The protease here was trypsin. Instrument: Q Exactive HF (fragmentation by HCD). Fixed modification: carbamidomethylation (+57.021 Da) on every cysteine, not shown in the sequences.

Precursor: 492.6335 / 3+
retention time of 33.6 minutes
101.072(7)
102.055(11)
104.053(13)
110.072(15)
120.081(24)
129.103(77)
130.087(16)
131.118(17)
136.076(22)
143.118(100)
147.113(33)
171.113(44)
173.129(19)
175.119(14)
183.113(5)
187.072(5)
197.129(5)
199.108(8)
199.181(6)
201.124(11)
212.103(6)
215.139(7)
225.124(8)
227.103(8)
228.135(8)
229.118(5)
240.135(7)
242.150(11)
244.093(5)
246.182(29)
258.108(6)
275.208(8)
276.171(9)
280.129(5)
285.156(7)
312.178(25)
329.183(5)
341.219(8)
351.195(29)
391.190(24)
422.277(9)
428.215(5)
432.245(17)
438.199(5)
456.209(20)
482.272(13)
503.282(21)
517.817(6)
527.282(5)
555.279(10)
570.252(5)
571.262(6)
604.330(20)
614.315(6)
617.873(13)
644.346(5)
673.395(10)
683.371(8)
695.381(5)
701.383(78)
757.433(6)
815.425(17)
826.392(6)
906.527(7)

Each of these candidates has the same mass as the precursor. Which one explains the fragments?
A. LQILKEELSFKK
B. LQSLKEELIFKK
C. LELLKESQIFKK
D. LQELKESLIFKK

Choose B, LQSLKEELIFKK. b and y ions with a match: 5 for A, 8 for B, 3 for C and 5 for D.

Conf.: high, 99%
Peak annotations:
147.113	y1
275.208	y2
422.277	y3
906.527	y7
517.817	y8²⁺
617.873	y10²⁺
242.150	b2
329.183	b3
129.103	y1-H2O
130.087	y1-NH3
673.395	y11-NH3²⁺
225.124	b2-NH3
101.072	imm Q
102.055	imm E
120.081	imm F